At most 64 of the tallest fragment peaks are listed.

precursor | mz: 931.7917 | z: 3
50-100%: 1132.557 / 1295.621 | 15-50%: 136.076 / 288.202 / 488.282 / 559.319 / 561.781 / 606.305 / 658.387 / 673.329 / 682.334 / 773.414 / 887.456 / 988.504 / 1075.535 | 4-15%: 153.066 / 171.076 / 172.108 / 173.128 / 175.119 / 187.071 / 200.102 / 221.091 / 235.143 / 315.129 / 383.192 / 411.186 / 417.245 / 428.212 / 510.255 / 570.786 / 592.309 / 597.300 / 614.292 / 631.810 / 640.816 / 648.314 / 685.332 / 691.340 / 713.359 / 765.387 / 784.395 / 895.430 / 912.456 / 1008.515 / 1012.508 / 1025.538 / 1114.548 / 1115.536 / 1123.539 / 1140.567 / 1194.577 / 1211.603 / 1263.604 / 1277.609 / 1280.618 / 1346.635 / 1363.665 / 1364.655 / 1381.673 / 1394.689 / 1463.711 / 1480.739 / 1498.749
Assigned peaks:
- y(1)+, 175.12
- y(2)+, 288.20
- y(3)+, 417.25
- y(4)+, 488.28
- y(5)+, 559.32
- y(6)+, 658.39
- y(7)+, 773.41
- y(8)+, 887.46
- y(9)+, 988.50
- y(10)+, 1075.54
- y(11)+, 1132.56
- y(12)+, 1295.62
- y(12)++, 648.31
- y(13)+, 1394.69
- b(2)+, 200.10
- b(3)+, 315.13
- b(4)+, 428.21
- b(7)+, 765.39
- b(8)+, 912.46
- b(9)+, 1025.54
- b(10)+, 1140.57
- b(10)++, 570.79
- b(11)+, 1211.60
- b(11)++, 606.31
- b(14)+, 1498.75
- y(11)-H2O+, 1114.55
- y(11)-NH3+, 1115.54
- y(12)-H2O+, 1277.61
- b(4)-NH3+, 411.19
- b(5)-NH3+, 510.26
- b(8)-NH3+, 895.43
- b(9)-NH3+, 1008.52
- b(10)-NH3+, 1123.54
- b(10)-H2O++, 561.78
- b(11)-NH3+, 1194.58
- b(11)-H2O++, 597.30
- b(12)-H2O+, 1280.62
- b(12)-H2O++, 640.82
- b(13)-H2O+, 1381.67
- b(13)-H2O++, 691.34
- b(14)-H2O+, 1480.74
- a(2)+, 172.11
- AD internal, 187.07
- YG internal, 221.09
- immonium Y, 136.08
Leading candidate: QADLVTHFLDASTVYGSTNDVAAELR
Chance of being right: 99%
PTMs: none | Molecular formula: C121H189N33O43 | Error: -3.0 ppm | Bonds covered: 21 of 25 | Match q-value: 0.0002 | Order taken from the database: Q1-A2, V5-H7, S12-T13

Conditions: Sample species: Aedes aegypti aegypti. Sample conditions: material: eggshell from mature ovarian follicles; extract: 6 M guanidine hydrochloride extraction, gel band; time: 4 days after blood meal. The protease used was trypsin. Instrument of acquisition: Q Exactive Plus.